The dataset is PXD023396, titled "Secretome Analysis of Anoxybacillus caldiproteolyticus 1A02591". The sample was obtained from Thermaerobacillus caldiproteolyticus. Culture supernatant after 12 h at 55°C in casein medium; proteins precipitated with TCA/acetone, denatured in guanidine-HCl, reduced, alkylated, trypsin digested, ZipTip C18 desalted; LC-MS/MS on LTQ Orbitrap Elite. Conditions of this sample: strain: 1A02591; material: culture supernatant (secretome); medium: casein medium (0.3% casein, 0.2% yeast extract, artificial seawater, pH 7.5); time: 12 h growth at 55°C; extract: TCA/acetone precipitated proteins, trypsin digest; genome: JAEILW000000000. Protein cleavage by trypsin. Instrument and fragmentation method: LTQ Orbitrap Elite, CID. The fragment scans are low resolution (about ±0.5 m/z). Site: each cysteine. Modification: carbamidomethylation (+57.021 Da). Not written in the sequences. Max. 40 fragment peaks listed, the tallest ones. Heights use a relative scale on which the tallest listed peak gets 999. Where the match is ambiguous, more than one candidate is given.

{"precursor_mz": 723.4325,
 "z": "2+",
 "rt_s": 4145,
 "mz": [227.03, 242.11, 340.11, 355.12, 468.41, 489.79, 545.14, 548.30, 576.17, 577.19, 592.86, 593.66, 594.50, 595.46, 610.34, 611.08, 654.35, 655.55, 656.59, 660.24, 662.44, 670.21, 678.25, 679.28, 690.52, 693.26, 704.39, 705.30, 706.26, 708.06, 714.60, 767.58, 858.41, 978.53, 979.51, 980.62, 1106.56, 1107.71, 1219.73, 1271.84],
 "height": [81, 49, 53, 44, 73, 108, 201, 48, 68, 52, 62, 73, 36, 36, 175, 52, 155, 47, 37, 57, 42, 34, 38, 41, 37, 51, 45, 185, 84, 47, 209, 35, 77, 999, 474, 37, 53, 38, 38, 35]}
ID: LILQPNIGSHVVR, 99%
Formula: C65H112N20O17 | Theoretical neutral mass: 1444.8514 Da | Error: -0.7 ppm | Explained intensity: 72% | Bonds covered: 6 of 12 | Protein's organism: Thermaerobacillus caldiproteolyticus
Assigned peaks:
ion	m/z
y6	654.35
y7	767.58
y9	978.53
y9 2+	489.79
y10	1106.56
y11	1219.73
y11 2+	610.34
b2	227.03
b3	340.11
b4	468.41
b6	679.28
b12	1271.84
y3-H2O	355.12
b5-NH3	548.30
b6-NH3	662.44
y10-H2O 2+ or y10-NH3 2+	545.14
precursor-H2O 2+	714.60
y6 iso1	655.55
y9 iso1	979.51
y10 iso1	1107.71